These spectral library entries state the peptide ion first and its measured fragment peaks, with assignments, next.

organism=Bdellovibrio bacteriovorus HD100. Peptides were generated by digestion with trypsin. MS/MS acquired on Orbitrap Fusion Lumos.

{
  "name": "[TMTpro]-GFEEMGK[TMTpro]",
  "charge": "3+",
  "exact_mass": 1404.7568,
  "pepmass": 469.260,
  "Mz": [110.071, 226.163, 226.818, 230.170, 265.156, 265.657, 279.154, 279.171, 279.655, 298.171, 306.675, 307.176, 308.165, 320.672, 321.173, 329.677, 330.179, 362.235, 363.719, 420.242, 451.320, 452.281, 460.256, 477.297, 481.310, 508.341, 509.304, 522.357, 529.303, 557.303, 610.356, 614.320, 615.322, 631.356, 638.345, 640.337, 657.387, 659.349, 739.392, 767.388],
  "int": [25, 8, 79, 9, 23, 24, 58, 5, 85, 15, 31, 60, 27, 60, 99, 47, 51, 23, 39, 75, 28, 6, 14, 27, 8, 100, 42, 6, 11, 37, 7, 7, 13, 7, 44, 9, 8, 15, 9, 47],
  "ion": ["", "y1(2+)", "", "", "", "", "", "", "", "", "", "", "", "", "", "", "", "b1", "", "", "y1", "", "", "", "a2", "y2", "b2", "", "", "", "a3", "", "", "", "b3", "", "", "", "a4", "b4"]
}
Estimated probability: 99%

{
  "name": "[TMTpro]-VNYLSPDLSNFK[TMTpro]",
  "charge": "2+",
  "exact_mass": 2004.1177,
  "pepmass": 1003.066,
  "Mz": [226.816, 226.832, 228.751, 241.821, 243.354, 258.446, 305.214, 306.862, 342.004, 350.674, 376.289, 404.282, 431.309, 451.320, 476.991, 487.126, 518.325, 598.387, 653.389, 681.389, 712.429, 745.329, 794.475, 799.458, 881.505, 883.194, 912.546, 1093.581, 1124.622, 1125.639, 1156.000, 1211.656, 1287.235, 1843.979, 1845.981],
  "int": [100, 31, 7, 6, 7, 6, 12, 6, 6, 6, 10, 15, 7, 15, 7, 7, 15, 14, 12, 30, 10, 10, 33, 12, 21, 8, 23, 10, 33, 8, 7, 18, 7, 8, 10],
  "ion": ["", "", "", "", "", "", "tag ion", "", "", "", "a1", "b1", "", "y1", "", "", "b2", "y2", "a3", "b3", "y3", "", "b4", "y4", "b5", "", "y5", "b7", "y7", "", "", "y8", "", "", ""]
}
Estimated probability: 99%

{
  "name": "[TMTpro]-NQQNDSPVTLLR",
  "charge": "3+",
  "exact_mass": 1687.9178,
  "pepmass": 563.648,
  "Mz": [169.133, 175.119, 226.082, 226.825, 251.651, 265.648, 271.176, 274.161, 284.657, 288.203, 298.177, 305.214, 307.167, 321.163, 322.240, 347.161, 349.731, 369.673, 401.286, 419.257, 436.283, 451.320, 502.334, 519.321, 530.288, 547.316, 601.402, 605.357, 675.374, 681.431, 698.455, 730.383, 785.486, 859.425, 882.506, 900.513, 904.449, 972.516, 997.538, 1014.555],
  "int": [10, 13, 9, 23, 5, 20, 8, 18, 5, 7, 8, 16, 7, 6, 5, 7, 16, 5, 9, 58, 26, 5, 45, 10, 7, 39, 27, 10, 18, 5, 100, 5, 47, 5, 5, 22, 7, 6, 6, 24],
  "ion": ["", "y1", "", "", "", "", "y2-17", "", "", "y2", "internal PVT", "tag ion", "", "", "", "", "y6(2+)", "", "y3", "b1", "", "", "y4", "a2", "b2-17", "b2", "y5", "", "b3", "y6-17", "y6", "", "y7", "", "y8-18", "y8", "b5", "", "y9-17", "y9"]
}
Estimated probability: 99%

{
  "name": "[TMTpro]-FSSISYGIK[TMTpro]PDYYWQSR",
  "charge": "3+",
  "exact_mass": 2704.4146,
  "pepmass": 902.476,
  "Mz": [226.819, 230.170, 305.214, 388.287, 390.208, 424.286, 452.282, 532.341, 539.312, 576.287, 626.346, 711.438, 739.348, 739.430, 773.899, 782.472, 796.469, 808.451, 826.462, 858.952, 896.804, 971.515, 984.505, 989.519, 1046.546, 1059.530, 1065.580, 1114.492, 1127.575, 1159.629, 1272.647, 1273.146, 1436.793, 1546.798, 1547.796, 1716.906, 1966.997, 2384.160, 2392.166, 2395.185],
  "int": [30, 26, 29, 18, 12, 13, 36, 11, 17, 18, 29, 11, 15, 32, 17, 11, 63, 9, 28, 15, 10, 13, 18, 14, 28, 15, 10, 100, 14, 21, 27, 65, 12, 17, 19, 15, 10, 13, 9, 14],
  "ion": ["", "", "tag ion", "", "y3", "a1", "b1", "", "b2", "y4", "b3", "a4", "y5", "b4", "y9(2+)", "", "b9(2+)", "b5-18", "b5", "y11(2+)", "precursor-17(3+)", "b6-18", "", "b6", "b7", "", "b13(2+)", "y8", "y16(2+)", "b8", "", "", "", "y9", "y9+i", "y11", "y13", "", "", ""]
}
Estimated probability: 99%

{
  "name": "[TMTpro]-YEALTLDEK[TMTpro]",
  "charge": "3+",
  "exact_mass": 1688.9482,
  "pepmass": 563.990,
  "Mz": [175.118, 211.144, 226.816, 226.832, 271.140, 282.181, 290.146, 305.215, 323.225, 345.181, 359.708, 376.186, 408.233, 410.240, 419.256, 451.321, 468.279, 474.266, 476.003, 478.275, 490.295, 545.304, 580.362, 597.320, 605.321, 619.364, 640.366, 668.357, 673.363, 677.372, 690.411, 695.390, 709.368, 718.406, 744.398, 781.444, 857.485, 864.480, 882.492, 954.539],
  "int": [21, 8, 57, 23, 7, 7, 7, 8, 7, 5, 5, 15, 10, 6, 7, 31, 9, 17, 7, 6, 14, 20, 25, 22, 100, 5, 5, 67, 18, 7, 5, 36, 6, 89, 45, 24, 15, 13, 10, 27],
  "ion": ["", "", "", "", "", "", "", "tag ion", "", "", "", "", "y8(3+)", "", "", "y1", "b1", "", "", "", "", "", "y2", "b2", "", "", "a3", "b3", "", "", "", "y3", "", "", "", "b4", "", "b5-18", "b5", ""]
}
Estimated probability: 99%